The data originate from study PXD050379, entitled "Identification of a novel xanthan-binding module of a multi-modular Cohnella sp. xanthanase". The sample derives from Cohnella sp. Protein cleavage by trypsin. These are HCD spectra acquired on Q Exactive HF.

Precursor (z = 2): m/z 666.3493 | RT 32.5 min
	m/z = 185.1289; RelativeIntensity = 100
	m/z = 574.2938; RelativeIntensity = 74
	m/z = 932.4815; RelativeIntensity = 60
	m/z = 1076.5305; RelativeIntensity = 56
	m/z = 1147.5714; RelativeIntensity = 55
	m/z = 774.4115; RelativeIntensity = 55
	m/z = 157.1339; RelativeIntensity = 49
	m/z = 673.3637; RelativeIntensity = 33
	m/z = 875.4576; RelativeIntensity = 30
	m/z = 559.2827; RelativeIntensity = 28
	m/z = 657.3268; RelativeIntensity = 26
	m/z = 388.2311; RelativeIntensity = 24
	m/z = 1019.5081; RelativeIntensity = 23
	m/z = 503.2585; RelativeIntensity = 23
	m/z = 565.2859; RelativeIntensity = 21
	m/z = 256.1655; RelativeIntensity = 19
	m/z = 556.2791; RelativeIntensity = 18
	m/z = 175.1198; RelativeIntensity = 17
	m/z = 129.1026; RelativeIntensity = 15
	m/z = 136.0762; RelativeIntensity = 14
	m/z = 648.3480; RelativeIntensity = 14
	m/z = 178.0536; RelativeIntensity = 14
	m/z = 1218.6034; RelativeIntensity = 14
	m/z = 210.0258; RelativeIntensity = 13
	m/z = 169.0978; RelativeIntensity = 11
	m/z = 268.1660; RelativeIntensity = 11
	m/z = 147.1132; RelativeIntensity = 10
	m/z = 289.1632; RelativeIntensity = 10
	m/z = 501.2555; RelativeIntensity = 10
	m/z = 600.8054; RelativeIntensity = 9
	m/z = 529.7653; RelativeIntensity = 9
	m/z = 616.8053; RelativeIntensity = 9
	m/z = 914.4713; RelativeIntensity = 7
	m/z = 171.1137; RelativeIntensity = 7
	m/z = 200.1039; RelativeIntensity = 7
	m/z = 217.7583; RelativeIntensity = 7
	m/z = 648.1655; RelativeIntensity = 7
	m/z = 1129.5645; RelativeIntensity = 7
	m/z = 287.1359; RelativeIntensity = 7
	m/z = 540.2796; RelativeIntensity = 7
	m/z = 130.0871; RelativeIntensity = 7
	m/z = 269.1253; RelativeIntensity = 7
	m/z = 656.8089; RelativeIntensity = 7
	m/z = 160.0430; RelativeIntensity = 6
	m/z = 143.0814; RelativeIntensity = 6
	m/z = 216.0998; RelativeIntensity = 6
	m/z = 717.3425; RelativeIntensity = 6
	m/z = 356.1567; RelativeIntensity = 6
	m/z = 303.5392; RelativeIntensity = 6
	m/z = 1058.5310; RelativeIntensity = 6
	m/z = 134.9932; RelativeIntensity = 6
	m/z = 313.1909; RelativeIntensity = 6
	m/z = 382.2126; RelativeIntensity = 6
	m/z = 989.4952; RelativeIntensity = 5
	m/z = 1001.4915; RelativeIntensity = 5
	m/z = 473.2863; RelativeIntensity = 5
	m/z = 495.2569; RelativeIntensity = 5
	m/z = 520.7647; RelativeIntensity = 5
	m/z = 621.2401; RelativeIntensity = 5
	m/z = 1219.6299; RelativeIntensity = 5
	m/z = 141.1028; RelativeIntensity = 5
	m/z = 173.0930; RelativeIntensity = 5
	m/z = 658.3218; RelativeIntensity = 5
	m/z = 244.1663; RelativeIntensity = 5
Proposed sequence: IAAGSGTTVADVNR, 99%
PTMs: none | Molecular formula: C54H94N18O21 | Theoretical neutral mass: 1330.6841 Da | Bond coverage: 13 of 13 | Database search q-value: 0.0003 | Observed mass: 1330.684 Da
Peak assignments:
y1+ 175.12
y2+ 289.16
y3+ 388.23
y4+ 503.26
y5+ 574.29
y6+ 673.36
y7+ 774.41
y8+ 875.46
y9+ 932.48
y10+ 1019.51
y11+ 1076.53
y12+ 1147.57
y13+ 1218.60
b2+ 185.13
b3+ 256.17
b4+ 313.19
y5-H2O+ 556.28
y9-H2O+ 914.47
y10-H2O+ 1001.49
y10-H2O++ 501.26
y11-H2O+ 1058.53
y11-H2O++ 529.77
y12-H2O+ 1129.56
y12-H2O++ 565.29
y13-H2O++ 600.81
b5-H2O+ 382.21
b7-H2O+ 540.28
a2+ 157.13
int(AA) 143.08
int(VA) 171.11
int(AAG) 200.10
int(AGS) 216.10
int(AAGS) 287.14